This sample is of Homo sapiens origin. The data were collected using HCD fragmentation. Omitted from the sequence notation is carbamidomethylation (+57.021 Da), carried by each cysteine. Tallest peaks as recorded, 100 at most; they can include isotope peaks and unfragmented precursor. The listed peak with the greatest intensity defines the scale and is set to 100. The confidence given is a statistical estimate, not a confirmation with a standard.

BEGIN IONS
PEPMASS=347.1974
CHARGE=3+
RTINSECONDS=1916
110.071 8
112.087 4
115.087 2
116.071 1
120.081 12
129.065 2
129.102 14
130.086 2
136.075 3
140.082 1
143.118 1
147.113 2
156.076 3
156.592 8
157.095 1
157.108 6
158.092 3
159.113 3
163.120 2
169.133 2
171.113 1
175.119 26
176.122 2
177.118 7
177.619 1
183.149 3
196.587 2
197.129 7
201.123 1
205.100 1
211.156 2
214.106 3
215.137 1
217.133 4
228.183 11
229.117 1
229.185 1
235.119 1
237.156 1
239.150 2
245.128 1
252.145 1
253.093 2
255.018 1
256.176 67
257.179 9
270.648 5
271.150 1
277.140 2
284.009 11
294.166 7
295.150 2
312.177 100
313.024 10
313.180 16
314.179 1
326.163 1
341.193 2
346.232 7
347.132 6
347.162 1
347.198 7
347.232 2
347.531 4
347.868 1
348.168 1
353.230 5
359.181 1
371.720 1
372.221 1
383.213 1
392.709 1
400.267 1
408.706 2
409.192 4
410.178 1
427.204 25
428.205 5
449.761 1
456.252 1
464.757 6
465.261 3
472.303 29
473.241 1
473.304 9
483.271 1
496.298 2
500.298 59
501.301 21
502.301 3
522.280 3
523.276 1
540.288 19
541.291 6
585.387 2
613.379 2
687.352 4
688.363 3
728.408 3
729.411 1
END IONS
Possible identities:
* RVPFLDHR	almost certain, 99%
PTMs: none
Theoretical neutral mass: 1038.5723 Da
Error: -1.8 ppm
Source protein: Asparagine synthetase [glutamine-hydrolyzing] (ASNS, P08243)
Position in protein: 417-424
Taxon: Homo sapiens
Observed mass: 1038.570 Da
Assignments: 312.177 [y2], 256.176 [b2], 500.298 [b4], 472.303 [a4], 175.119 [y1], 427.204 [y3], 501.301 [b4 M+1], 540.288 [y4], 313.180 [y2 M+1], 120.081 [b2-17^2], 228.183 [a2], 257.179 [b2 M+1], 473.304 [a4 M+1], 156.592 [y2^2], 110.071 [H immonium], 177.118 [b3^2], 294.166 [y2-18], 197.129 [internal VP], 347.198 [precursor^3], 157.108 [y1-18], 541.291 [y4 M+1], 428.205 [y3 M+1], 270.648 [y4^2], 353.230 [b3], 687.352 [y5], 347.531 [precursor^3 M+1], 217.133 [internal PF-28], 112.087 [R-17 immonium], 409.192 [y3-18], 728.408 [b6], 214.106 [y3^2], 158.092 [y1-17], 522.280 [y4-18], 502.301 [b4 M+2], 585.387 [a5], 341.193 [precursor-18^3], 239.150 [b2-17], 169.133 [internal VP-28], 295.150 [y2-17], 176.122 [y1 M+1], 613.379 [b5], 253.093 [internal DH], 473.241 [internal PFLD], 245.128 [internal PF], 410.178 [y3-17], 177.619 [b3^2 M+1], 347.868 [precursor^3 M+2], 205.100 [y3-18^2], 729.411 [b6 M+1], 392.709 [y6^2], 201.123 [internal LD-28], 229.185 [a2 M+1], 229.117 [internal LD], 483.271 [b4-17], 271.150 [y4^2 M+1], 157.095 [y2^2 M+1]